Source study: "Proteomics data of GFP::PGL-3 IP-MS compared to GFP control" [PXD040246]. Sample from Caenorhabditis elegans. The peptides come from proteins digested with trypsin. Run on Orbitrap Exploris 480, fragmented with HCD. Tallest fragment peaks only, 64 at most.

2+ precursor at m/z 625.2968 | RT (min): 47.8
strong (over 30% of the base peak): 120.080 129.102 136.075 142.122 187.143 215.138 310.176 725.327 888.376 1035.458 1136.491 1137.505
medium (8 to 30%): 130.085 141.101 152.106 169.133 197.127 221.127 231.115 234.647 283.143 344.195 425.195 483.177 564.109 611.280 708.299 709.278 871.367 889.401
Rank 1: LTFYNWDYK (99%)
Modifications: none; Calculated monoisotopic mass: 1248.5815 Da; Precursor mass error: -2.0 ppm; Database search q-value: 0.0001; Protein's organism: Caenorhabditis elegans; Observed mass: 1248.579 Da; Residues the ladder does not order: Y8-K9
Ion assignments:
120.080	immonium F
129.102	y1-H2O
130.085	y1-NH3
136.075	immonium Y
187.143	a2
197.127	b2-H2O
215.138	b2
310.176	y2
344.195	b3-H2O
425.195	y3
611.280	y4
708.299	y5-NH3
725.327	y5
871.367	y6-NH3
888.376	y6
1035.458	y7
1136.491	y8